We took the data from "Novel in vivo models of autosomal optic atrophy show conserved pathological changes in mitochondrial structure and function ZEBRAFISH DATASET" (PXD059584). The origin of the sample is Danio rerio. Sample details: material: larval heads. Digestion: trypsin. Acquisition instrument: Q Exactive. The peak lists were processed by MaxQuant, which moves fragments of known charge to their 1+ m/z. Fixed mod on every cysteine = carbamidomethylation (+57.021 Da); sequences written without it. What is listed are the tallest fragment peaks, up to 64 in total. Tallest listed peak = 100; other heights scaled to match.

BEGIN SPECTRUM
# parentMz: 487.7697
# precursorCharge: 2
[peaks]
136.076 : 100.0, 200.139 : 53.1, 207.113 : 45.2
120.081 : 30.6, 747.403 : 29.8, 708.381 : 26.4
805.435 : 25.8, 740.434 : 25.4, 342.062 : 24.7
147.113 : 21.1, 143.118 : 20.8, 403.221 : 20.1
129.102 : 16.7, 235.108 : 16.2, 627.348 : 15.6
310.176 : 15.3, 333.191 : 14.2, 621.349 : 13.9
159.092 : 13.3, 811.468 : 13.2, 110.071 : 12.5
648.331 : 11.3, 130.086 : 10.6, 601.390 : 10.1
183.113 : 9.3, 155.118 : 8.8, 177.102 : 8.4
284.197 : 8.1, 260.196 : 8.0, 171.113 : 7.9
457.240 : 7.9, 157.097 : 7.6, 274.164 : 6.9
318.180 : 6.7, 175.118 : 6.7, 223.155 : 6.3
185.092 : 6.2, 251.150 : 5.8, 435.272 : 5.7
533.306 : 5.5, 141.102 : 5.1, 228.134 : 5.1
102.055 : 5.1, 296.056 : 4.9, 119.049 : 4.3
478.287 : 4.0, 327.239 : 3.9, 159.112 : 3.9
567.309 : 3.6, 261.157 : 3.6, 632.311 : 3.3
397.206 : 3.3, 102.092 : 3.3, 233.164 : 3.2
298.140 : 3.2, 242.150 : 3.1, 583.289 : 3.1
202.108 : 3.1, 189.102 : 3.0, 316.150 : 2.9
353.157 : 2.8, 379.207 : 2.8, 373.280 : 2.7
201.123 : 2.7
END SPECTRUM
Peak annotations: y1 = 147.113 | y2 = 310.176 | y3 = 457.240 | y5 = 627.348 | y6 = 740.434 | y7 = 811.468 | b2 = 235.108 | y1-H2O = 129.102 | y1-NH3 = 130.086 | a2 = 207.113 | internal ALG = 242.150 | internal LGL = 284.197 | internal GLF = 318.180 | immonium F = 120.081 | immonium Y = 136.076
Peptide call: YALGLFYK
Probability correct: 99%
Runners-up: none in contention
Chemical formula: C50H71N9O11
Calculated mass: 973.5273 Da
Error: -2.5 ppm
Explained intensity: 43%
Cleavages seen: 6 of 7
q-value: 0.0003
Protein: Renalase (rnls, Q6DHI7)
Neutral mass: 973.525 Da
Order not shown by the fragments: G4-L5